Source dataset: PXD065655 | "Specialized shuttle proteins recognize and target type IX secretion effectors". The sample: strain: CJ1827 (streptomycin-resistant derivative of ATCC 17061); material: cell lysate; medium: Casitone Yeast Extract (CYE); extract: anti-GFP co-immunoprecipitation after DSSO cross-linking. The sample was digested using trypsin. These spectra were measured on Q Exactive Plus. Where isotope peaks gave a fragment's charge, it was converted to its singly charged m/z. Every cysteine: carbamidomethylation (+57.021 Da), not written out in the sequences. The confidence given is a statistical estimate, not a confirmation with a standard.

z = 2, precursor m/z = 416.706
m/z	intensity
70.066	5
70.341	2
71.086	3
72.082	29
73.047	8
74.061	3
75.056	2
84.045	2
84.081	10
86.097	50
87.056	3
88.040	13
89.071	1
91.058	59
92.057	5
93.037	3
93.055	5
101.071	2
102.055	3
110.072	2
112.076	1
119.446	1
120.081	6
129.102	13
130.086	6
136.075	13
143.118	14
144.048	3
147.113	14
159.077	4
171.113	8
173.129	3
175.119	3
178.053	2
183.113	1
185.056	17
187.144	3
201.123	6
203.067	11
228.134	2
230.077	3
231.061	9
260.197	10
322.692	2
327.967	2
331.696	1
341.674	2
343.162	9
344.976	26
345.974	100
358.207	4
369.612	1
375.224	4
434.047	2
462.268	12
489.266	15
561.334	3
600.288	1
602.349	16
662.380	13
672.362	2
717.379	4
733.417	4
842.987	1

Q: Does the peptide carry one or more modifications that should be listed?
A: No.

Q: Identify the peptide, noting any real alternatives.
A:
* DDINDLK (99%)

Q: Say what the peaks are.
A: imm. K-NH3 at 84.081, imm. L/I at 86.097, imm. N at 87.056, a1 at 88.040, y1-H2O at 129.102, y1-NH3 at 130.086, y1 at 147.113, a2 at 203.067, b2 at 231.061, y2 at 260.197, DIN internal at 343.162, y3 at 375.224, y4 at 489.266, y5 at 602.349, y6 at 717.379

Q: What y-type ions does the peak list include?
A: y1, y2, y3, y4, y5 and y6.

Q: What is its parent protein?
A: Type IV secretion system putative lipoprotein virB7 (SAMN05444388_10113, A0A1M5FMN5), residues 20 to 26 (not unique: other genes encoding it, 1).